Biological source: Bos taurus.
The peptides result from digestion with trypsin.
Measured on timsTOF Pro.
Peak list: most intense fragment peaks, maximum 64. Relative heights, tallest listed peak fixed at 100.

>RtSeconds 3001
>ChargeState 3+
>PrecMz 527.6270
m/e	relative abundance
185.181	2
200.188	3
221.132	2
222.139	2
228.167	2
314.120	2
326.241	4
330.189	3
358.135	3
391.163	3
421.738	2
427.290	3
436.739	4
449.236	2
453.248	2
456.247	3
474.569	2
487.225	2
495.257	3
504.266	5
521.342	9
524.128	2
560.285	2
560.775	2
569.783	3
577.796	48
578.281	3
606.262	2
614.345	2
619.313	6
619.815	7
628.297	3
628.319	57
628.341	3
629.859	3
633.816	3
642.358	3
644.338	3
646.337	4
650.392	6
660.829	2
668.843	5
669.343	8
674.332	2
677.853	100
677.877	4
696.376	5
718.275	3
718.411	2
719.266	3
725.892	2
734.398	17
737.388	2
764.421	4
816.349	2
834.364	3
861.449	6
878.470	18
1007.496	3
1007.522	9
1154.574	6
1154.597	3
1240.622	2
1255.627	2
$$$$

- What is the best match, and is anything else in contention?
  LIVTFENNEFKVK, very strong

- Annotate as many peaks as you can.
  326.241 [b3+], 358.135 [ENN internal], 391.163 [FEN internal], 427.290 [b4+], 495.257 [y8-H2O++], 504.266 [y8++], 521.342 [y4+], 577.796 [y9++], 619.313 [y10-H2O++], 619.815 [y10-NH3++], 628.319 [y10++], 650.392 [y5+], 668.843 [y11-H2O++], 669.343 [y11-NH3++], 677.853 [y11++], 725.892 [y12-NH3++], 734.398 [y12++], 764.421 [y6+], 861.449 [y7-NH3+], 878.470 [y7+], 1007.522 [y8+], 1154.574 [y9+], 1255.627 [y10+]

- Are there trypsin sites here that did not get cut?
  1 altogether: after K11.

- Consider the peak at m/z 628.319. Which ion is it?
  That's y10++ at m/z 628.319, in other words the last 10 residues (TFENNEFKVK), charge 2+.

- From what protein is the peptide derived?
  Galectin (LGALS2, A0A3Q1MK76), residues 84 to 96.

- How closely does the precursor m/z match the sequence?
  With a calculated m/z of 527.6276, the error comes to -1.2 ppm.